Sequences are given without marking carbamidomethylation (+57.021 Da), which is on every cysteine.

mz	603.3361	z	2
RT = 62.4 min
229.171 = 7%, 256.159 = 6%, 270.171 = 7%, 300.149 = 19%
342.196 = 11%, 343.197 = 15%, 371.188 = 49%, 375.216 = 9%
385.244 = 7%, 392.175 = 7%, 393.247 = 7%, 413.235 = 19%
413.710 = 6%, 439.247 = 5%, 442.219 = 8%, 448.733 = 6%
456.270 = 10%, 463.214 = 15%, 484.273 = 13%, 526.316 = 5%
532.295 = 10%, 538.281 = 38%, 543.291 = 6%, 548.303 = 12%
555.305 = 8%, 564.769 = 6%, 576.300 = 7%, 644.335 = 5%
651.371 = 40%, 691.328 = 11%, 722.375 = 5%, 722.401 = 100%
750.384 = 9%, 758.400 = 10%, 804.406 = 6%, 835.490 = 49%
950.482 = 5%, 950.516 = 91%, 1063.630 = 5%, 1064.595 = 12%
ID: AAIDIALYDIK
Estimated probability: 0.99
Modifications: none | Elemental formula: C56H92N12O17 | Matched intensity: 72% | Bond coverage: 7 of 10 | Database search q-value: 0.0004 | Precursor neutral mass: 1204.658 Da | Order not fixed by the main ion series: D9-K11
Peak labels:
229.171 = 7% (unassigned), 256.159 = 6% (b3), 270.171 = 7% (unassigned), 300.149 = 19% (unassigned)
342.196 = 11% (int. IDI), 343.197 = 15% (a4), 371.188 = 49% (b4), 375.216 = 9% (y3)
385.244 = 7% (unassigned), 392.175 = 7% (int. LYD), 393.247 = 7% (unassigned), 413.235 = 19% (int. AIDI)
413.710 = 6% (unassigned), 439.247 = 5% (unassigned), 442.219 = 8% (unassigned), 448.733 = 6% (unassigned)
456.270 = 10% (unassigned), 463.214 = 15% (int. ALYD), 484.273 = 13% (b5), 526.316 = 5% (unassigned)
532.295 = 10% (y9^2+), 538.281 = 38% (y4), 543.291 = 6% (unassigned), 548.303 = 12% (unassigned)
555.305 = 8% (b6), 564.769 = 6% (unassigned), 576.300 = 7% (unassigned), 644.335 = 5% (unassigned)
651.371 = 40% (y5), 691.328 = 11% (unassigned), 722.375 = 5% (unassigned), 722.401 = 100% (y6)
750.384 = 9% (unassigned), 758.400 = 10% (unassigned), 804.406 = 6% (unassigned), 835.490 = 49% (y7)
950.482 = 5% (unassigned), 950.516 = 91% (y8), 1063.630 = 5% (unassigned), 1064.595 = 12% (unassigned)

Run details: Cleavage enzyme: trypsin.